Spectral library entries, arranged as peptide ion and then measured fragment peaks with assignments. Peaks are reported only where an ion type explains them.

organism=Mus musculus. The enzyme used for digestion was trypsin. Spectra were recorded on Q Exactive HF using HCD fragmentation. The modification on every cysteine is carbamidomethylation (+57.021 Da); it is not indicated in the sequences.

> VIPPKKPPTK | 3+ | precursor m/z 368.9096
mz=185.17 int=100 = a2
mz=446.79 int=92 = y8++
mz=86.10 int=76 = imm(L/I)
mz=129.10 int=59 = y1-H2O
mz=398.26 int=57 = y7++
mz=84.08 int=31 = imm(K-NH3)
mz=795.51 int=29 = y7
mz=442.27 int=25 = y4
mz=298.19 int=22 = y8+++
mz=389.26 int=16 = b4-H2O
mz=437.78 int=16 = y8-H2O++
mz=130.09 int=14 = y1-NH3
mz=213.16 int=14 = b2
mz=147.11 int=13 = y1
mz=226.16 int=13 = PK internal
mz=698.46 int=11 = y6
mz=570.36 int=11 = y5
mz=451.30 int=9 = PPKK internal
mz=323.21 int=7 = PPK internal
mz=195.11 int=6 = PP internal
mz=345.22 int=5 = y3
Match confidence: secure, 99%

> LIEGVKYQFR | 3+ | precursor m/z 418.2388
mz=120.08 int=100 = imm(F)
mz=199.18 int=76 = a2
mz=613.31 int=73 = y4
mz=175.12 int=42 = y1
mz=504.77 int=41 = y8-H2O++
mz=741.40 int=38 = y5
mz=513.77 int=25 = y8++
mz=450.25 int=25 = y3
mz=371.20 int=21 = y5++
mz=449.25 int=20 = y7++
mz=102.06 int=19 = imm(E)
mz=136.08 int=14 = imm(Y)
mz=227.18 int=13 = b2
mz=187.07 int=13 = EG internal
mz=432.23 int=12 = y3-H2O
mz=570.31 int=12 = y9++
mz=897.50 int=10 = y7
mz=322.19 int=10 = y2
mz=101.07 int=10 = imm(Q)
mz=362.69 int=9 = y5-NH3++
mz=215.14 int=8 = IE-CO internal
mz=158.09 int=7 = y1-NH3
mz=243.13 int=7 = IE internal
mz=300.16 int=6 = IEG internal
Match confidence: secure, 99%

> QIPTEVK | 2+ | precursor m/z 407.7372
mz=86.10 int=100 = imm(L/I)
mz=214.16 int=95 = a2
mz=84.08 int=82 = imm(K-NH3)
mz=287.17 int=79 = y5++
mz=129.10 int=70 = y1-H2O
mz=573.32 int=65 = y5
mz=70.07 int=53 = imm(P)
mz=147.11 int=42 = y1
mz=72.08 int=39 = imm(V)
mz=328.15 int=35 = PTE internal
mz=224.14 int=33 = b2-H2O
mz=246.18 int=33 = y2
mz=84.05 int=29 = imm(E-H2O)
mz=130.09 int=23 = y1-NH3
mz=398.73 int=20 = parent-H2O++
mz=427.22 int=20 = PTEV internal
mz=310.14 int=18 = PTE-H2O internal
mz=476.27 int=15 = y4
mz=101.07 int=15 = a1
mz=399.23 int=14 = parent-NH3++
mz=242.15 int=12 = b2
mz=102.06 int=11 = imm(E)
mz=225.12 int=10 = b2-NH3
mz=375.22 int=8 = y3
mz=555.31 int=8 = y5-H2O
mz=357.21 int=8 = y3-H2O
mz=74.06 int=8 = imm(T)
mz=181.10 int=7 = PT-H2O internal
mz=199.11 int=6 = PT internal
mz=171.11 int=5 = PT-CO internal
Match confidence: secure, 99%